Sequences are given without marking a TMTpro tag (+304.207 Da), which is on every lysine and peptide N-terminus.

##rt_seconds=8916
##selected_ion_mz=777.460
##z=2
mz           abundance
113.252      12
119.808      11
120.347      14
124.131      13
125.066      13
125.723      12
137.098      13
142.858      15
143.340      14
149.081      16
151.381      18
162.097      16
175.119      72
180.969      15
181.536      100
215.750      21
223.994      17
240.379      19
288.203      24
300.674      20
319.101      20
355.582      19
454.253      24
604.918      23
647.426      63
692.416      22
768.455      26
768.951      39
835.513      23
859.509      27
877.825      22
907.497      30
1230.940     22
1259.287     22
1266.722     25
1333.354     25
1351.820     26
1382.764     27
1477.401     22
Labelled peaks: 175.119 [y1 +R], 288.203 [y2 +I], 647.426 [y5 +FVL], 859.509 [y7 +PD], 907.497 [b5], 454.253 [b5²⁺], 1266.722 [b8 +FVL], 768.455 [precursor-H2O²⁺], 768.951 [precursor-NH3²⁺]
First choice: SFRPDFVLIR (prob. 90%)
Mods: only the fixed ones | Bond coverage: 4 of 9 | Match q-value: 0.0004 | Precursor neutral mass: 1552.905 Da | Stretches of unproven order: S1-R3, P4-D5, F6-L8

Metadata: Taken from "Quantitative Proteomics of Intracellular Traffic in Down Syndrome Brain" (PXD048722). Biological source: Mus musculus. Enzyme: trypsin. Tandem mass spectra were obtained on Orbitrap Fusion.